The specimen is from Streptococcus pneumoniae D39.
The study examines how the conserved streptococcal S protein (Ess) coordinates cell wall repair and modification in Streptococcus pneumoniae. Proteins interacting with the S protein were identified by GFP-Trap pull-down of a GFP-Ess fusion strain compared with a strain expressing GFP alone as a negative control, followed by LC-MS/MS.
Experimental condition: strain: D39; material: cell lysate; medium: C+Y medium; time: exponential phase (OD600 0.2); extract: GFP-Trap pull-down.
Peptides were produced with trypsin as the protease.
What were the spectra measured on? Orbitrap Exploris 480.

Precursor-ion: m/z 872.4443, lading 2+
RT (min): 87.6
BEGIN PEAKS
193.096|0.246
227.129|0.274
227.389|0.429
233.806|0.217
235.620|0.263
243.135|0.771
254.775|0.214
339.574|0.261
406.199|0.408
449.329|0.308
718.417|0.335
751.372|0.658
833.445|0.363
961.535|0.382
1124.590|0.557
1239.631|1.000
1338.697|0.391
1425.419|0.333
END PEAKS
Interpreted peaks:
718.417 y6+
833.445 y7+
961.535 y8+
1124.590 y9+
1239.631 y10+
1338.697 y11+
751.372 y12++
243.135 b2+
406.199 b3+
First choice: IEYVDYKDTELLSR [confident]
Modifications: none
Chemical formula: C78H122N18O27
Precursor error: +0.8 ppm
Matched intensity: 66%
From protein: Small ribosomal subunit protein bS18 (rpsR, Q04JL0)
Taxon: Streptococcus pneumoniae
Observed mass: 1742.874 Da
Order not shown by the fragments: I1-E2, T9-R14